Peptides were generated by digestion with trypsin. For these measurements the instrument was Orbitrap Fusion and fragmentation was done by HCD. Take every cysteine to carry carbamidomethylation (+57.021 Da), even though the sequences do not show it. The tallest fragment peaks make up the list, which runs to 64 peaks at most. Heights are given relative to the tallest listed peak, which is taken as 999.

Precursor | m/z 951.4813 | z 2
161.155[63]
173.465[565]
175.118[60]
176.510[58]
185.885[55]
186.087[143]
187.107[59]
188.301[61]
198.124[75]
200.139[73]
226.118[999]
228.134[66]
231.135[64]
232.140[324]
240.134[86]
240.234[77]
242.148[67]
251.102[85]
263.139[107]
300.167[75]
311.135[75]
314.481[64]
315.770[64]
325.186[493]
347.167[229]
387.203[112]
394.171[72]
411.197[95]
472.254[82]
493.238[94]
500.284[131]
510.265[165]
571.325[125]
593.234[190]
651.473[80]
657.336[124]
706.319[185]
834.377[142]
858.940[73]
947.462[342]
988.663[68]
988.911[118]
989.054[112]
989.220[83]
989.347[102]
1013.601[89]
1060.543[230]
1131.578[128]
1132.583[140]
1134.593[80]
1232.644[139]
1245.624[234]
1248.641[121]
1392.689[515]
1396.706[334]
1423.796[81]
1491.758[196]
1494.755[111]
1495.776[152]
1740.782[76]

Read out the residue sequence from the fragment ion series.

A precursor at m/z 951.4813 with charge 2+ means a neutral mass of 1900.948 Da.

The y series goes from the C-terminus, and its starting value is water plus a proton (19.018):
y1 175.118: +156.100 = R
y2 232.140: +57.022 = G
y3 347.167: +115.027 = D
y5 593.234: +246.067 = a mass that would fit D + M
y6 706.319: +113.085 = L/I
y7 834.377: +128.058 = Q
y8 947.462: +113.085 = L/I
y9 1060.543: +113.081 = L/I
y10 1131.578: +71.035 = A
y11 1245.624: +114.046 = N
y12 1392.689: +147.065 = F
y13 1491.758: +99.069 = V
MH+ minus the last y ion: 410.20 = an open gap

For the b series, read from the N-terminus and start from a proton (1.007):
b2 186.087: +185.080 = a mass that would fit A + N, or G + Q
b4 411.197: +225.110 = a mass that would fit P + Q
b5 510.265: +99.068 = V
b6 657.336: +147.071 = F

Partial sequence: (185.080 Da)(225.110 Da)VFNALLQL(246.067 Da)DGR. Any L could be I.

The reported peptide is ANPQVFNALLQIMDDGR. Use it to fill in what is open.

The gap of 185.080 is AN, calculated 185.080.
The gap of 225.110 is PQ, calculated 225.111.
The gap of 246.067 is MD, calculated 246.067.
Total: 1900.947 Da calculated, 1900.948 Da from the precursor.

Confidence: near certain
Fragment annotation: 175.118 y_1, 186.087 b_2, 232.140 y_2, 325.186 internal PQV, 347.167 y_3, 394.171 b_4-NH3, 411.197 b_4, 472.254 internal PQVF, 493.238 b_5-NH3, 510.265 b_5, 593.234 y_5, 657.336 b_6, 706.319 y_6, 834.377 y_7, 858.940 y_15++, 947.462 y_8, 1060.543 y_9, 1131.578 y_10, 1132.583 y_10 M+1, 1245.624 y_11, 1392.689 y_12, 1491.758 y_13